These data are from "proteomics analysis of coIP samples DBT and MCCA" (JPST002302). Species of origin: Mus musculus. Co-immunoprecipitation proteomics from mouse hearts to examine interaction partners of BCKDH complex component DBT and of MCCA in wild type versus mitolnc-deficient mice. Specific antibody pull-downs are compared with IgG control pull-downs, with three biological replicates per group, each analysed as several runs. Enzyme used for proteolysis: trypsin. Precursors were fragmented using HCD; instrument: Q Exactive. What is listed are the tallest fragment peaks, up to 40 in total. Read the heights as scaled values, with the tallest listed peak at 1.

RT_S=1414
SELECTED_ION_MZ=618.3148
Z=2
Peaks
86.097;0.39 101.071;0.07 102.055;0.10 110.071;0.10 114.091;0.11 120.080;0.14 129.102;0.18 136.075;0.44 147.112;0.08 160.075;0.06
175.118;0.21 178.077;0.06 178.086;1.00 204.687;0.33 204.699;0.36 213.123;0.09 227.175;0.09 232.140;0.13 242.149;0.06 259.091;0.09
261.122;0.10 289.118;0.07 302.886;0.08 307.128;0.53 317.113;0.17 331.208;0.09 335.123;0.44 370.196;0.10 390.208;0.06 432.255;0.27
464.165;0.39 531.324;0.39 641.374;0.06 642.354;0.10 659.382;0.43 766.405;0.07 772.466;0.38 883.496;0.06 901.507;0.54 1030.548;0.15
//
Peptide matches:
* (ac)-YEELQVTVGR, strong
Modified residues: acetylation on the N-terminus | Elemental formula: C54H86N14O19 | Intensity explained: 76% | Bond coverage: 9 of 9 | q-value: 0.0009 | Protein: Keratin, type II cytoskeletal 2 epidermal (KRT2, P35908) | Order taken from the database: none
Interpreted peaks: a1+ at 178.086 | y8+ at 901.507 | a2+ at 307.128 | imm. Y at 136.075 | b2+ at 335.123 | y6+ at 659.382 | b3+ at 464.165 | imm. L/I at 86.097 | y5+ at 531.324 | y7+ at 772.466 | y4+ at 432.255 | y1+ at 175.118 | b2-H2O+ at 317.113 | y9+ at 1030.548 | y2+ at 232.140 | y6-NH3+ at 642.354 | imm. E at 102.055 | y3+ at 331.208 | internal-EE at 259.091 | imm. Q at 101.071 | internal-LQ at 242.149 | y8-H2O+ at 883.496 | y6-H2O+ at 641.374